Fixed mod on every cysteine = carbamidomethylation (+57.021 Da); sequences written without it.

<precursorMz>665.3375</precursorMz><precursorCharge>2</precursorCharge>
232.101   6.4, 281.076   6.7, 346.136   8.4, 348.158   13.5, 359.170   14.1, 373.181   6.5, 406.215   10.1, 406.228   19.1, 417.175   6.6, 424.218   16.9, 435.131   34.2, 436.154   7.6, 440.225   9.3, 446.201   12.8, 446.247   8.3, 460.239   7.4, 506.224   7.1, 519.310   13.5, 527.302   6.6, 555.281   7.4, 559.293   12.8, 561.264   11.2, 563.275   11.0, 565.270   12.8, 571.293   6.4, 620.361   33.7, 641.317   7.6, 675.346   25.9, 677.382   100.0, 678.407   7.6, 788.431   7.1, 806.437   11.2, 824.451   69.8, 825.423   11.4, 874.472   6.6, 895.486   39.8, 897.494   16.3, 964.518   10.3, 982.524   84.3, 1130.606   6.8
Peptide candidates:
1) AEFSAFGTITSAK - 0.99
Molecular formula: C60H92N14O20
Mass error: -0.6 ppm
Explained intensity: 56%
Protein match: Polyadenylate-binding protein, cytoplasmic and nuclear (pab1, P31209)
Residues: 382-394
Taxon: Schizosaccharomyces pombe
Residues the ladder does not order: A1-F3, T10-K13
Peak assignments: 348.16 (b3), 406.23 (y4), 417.18 (b4-H2O), 506.22 (b5), 519.31 (y5), 620.36 (y6), 677.38 (y7), 806.44 (y8-H2O), 824.45 (y8), 895.49 (y9), 982.52 (y10)

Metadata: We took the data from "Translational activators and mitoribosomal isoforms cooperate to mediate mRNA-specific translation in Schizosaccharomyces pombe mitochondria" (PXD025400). In terms of species, the sample is from Schizosaccharomyces pombe 927. Digestion: trypsin. Run on timsTOF Pro.